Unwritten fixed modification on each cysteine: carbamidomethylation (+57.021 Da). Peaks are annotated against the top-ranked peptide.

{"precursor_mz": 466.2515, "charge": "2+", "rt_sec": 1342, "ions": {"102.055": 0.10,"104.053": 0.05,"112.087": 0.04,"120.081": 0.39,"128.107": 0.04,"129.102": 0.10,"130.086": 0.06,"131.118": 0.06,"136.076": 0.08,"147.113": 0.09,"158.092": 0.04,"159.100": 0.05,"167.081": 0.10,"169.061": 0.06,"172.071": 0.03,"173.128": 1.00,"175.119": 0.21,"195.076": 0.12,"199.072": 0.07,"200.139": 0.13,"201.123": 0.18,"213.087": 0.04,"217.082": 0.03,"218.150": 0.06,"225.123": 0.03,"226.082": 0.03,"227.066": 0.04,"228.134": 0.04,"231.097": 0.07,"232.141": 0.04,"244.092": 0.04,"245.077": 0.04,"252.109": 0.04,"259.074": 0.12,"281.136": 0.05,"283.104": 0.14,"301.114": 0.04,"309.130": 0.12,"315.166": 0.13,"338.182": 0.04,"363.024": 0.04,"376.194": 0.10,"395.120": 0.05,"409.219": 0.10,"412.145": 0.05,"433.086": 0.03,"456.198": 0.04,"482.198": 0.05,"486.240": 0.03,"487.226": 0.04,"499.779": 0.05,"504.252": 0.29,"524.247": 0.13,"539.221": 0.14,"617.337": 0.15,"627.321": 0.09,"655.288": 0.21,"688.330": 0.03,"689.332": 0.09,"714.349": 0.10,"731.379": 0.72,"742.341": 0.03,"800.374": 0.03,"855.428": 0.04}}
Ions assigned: [(175.12, "y1 +R"), (376.19, "y3 +NS"), (504.25, "y4 +Q"), (617.34, "y5 +I"), (731.38, "y6 +N"), (201.12, "b2 +SI"), (315.17, "b3 +N"), (158.09, "y1-NH3"), (486.24, "y4-H2O"), (487.23, "y4-NH3"), (714.35, "y6-NH3"), (173.13, "a2"), (200.14, "int. IN-CO"), (228.13, "int. IN"), (112.09, "imm. R-NH3")]
Ranking:
1. SINIQNSR, probability 0.98
Monoisotopic mass: 930.4883 Da; Intensity explained: 47%; Backbone bonds with an ion: 5 of 7; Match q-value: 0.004; Species: Marchantia polymorpha

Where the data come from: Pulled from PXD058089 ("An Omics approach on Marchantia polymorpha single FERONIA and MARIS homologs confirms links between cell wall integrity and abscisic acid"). Organism: Marchantia polymorpha. Recorded for this sample: run type: fraction series; material: thallus with rhizoids; pooled conditions: Tak-1, Tak-2, Mpfer-1, Mpmri-1; extract: strong cation exchange fractionation; fraction: SCX fraction 5. Digestion: trypsin. Acquisition details: instrument Q Exactive Plus, fragmentation HCD.